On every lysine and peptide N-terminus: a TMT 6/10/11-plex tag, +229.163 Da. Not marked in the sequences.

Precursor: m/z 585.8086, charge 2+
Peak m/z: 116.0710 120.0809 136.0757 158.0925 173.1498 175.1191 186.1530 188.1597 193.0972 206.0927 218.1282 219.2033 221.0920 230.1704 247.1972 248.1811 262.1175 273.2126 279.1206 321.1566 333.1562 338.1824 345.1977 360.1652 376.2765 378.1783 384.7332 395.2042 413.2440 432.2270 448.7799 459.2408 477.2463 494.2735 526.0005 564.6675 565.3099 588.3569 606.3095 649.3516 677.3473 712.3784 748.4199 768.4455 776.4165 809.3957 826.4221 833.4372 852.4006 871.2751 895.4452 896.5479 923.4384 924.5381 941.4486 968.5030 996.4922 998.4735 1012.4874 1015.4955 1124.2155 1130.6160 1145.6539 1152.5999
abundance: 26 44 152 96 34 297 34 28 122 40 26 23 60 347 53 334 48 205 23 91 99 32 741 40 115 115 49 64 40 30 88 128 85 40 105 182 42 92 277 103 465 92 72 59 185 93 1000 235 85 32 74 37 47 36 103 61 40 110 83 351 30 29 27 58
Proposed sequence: N[+0.9840]NFAVGYR (99%)
Elemental formula: C50[13C]4H80N13[15N]O15; Theoretical neutral mass: 1169.6032 Da; Mass error: -0.5 ppm; Matched intensity: 66%; Cleavages seen: 7 of 7; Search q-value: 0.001
Explained peaks: y7 826.4221, b1 345.1977, b4 677.3473, tag ion 230.1704, y1 175.1191, b3 606.3095, b6 833.4372, b5 776.4165, imm(Y) 136.0757, b2 459.2408, internal GY-CO 193.0972, y3-NH3 378.1783, a4 649.3516, internal NFA 333.1562, y1-NH3 158.0925, y7-NH3 809.3957, y6 712.3784, y2-NH3 321.1566, y4-NH3 477.2463, a5 748.4199, y3 395.2042, a7 968.5030, internal GY 221.0920, internal NF 262.1175, imm(F) 120.0809, y5 565.3099, b7 996.4922, y4 494.2735, y2 338.1824, internal NFAV 432.2270

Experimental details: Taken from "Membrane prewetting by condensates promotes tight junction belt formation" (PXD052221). Sample origin: Canis lupus familiaris. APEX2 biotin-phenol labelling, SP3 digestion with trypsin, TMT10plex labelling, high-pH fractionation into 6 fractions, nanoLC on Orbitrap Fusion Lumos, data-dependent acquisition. Recorded for this sample: strain: MDCK-II. Peptides were produced with trypsin as the protease. Acquired on Orbitrap Fusion Lumos.